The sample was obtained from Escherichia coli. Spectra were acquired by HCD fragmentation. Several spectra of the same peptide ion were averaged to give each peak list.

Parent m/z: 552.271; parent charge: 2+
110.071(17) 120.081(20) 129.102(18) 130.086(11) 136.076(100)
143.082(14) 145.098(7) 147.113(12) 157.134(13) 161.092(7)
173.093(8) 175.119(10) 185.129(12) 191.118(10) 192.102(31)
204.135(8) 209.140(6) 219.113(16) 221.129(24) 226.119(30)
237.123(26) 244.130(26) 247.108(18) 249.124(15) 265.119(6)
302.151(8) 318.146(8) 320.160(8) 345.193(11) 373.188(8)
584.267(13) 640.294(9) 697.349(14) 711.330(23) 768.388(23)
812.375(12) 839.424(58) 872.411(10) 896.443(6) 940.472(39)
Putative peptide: YTAAITGAEGK + a sodium ion in place of a proton (+21.982 Da) (site open) 99%
Source protein: Small ribosomal subunit protein bS6 (rpsF, P02358)
Organism: Escherichia coli
Interpreted peaks:
226.119	y2
584.267	y6
697.349	y7
768.388	y8
839.424	y9
940.472	y10
265.119	b2
247.108	b2-H2O
318.146	b3-H2O
237.123	a2
143.082	internal AA
145.098	internal TA-CO
157.134	internal AI-CO
173.093	internal TA
185.129	internal AI
244.130	internal TAA
136.076	immonium Y